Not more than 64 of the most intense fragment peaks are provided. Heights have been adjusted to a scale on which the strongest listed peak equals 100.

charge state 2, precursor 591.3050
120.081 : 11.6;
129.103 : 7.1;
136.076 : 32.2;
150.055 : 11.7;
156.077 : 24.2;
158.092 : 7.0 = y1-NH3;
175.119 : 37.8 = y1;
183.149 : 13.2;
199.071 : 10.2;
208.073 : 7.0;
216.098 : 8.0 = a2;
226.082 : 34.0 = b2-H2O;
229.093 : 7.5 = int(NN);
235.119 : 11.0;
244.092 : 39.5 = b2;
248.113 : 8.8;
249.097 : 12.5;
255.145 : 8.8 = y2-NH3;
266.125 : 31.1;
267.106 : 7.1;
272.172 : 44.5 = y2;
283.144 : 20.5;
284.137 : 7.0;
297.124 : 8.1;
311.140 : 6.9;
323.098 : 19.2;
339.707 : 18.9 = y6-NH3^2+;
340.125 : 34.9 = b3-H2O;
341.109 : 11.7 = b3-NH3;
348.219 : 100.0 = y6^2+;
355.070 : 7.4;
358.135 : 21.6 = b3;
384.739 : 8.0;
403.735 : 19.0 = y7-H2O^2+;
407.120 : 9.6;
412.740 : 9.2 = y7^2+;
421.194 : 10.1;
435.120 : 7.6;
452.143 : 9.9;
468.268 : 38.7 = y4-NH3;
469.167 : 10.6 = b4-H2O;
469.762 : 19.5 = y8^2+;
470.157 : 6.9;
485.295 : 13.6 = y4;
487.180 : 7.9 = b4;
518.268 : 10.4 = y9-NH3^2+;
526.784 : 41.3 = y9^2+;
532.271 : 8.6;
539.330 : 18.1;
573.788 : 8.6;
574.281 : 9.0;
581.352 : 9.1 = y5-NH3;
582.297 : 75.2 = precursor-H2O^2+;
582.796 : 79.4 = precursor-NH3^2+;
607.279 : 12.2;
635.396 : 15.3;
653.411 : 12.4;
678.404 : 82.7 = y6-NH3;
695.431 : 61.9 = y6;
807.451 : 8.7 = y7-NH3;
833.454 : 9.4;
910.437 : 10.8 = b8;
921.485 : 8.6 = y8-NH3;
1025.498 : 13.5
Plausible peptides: {"ENNEPIGRPR": "99%"}
Elemental formula: C48H80N18O17; Calculated monoisotopic mass: 1180.5949 Da; Intensity explained: 68%; Cleavages seen: 7 of 9; Measured neutral mass: 1180.595 Da; Stretches of unproven order: P5-I6, G7-R8

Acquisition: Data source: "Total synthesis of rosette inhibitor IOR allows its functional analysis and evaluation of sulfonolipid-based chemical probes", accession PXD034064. Protease used: trypsin.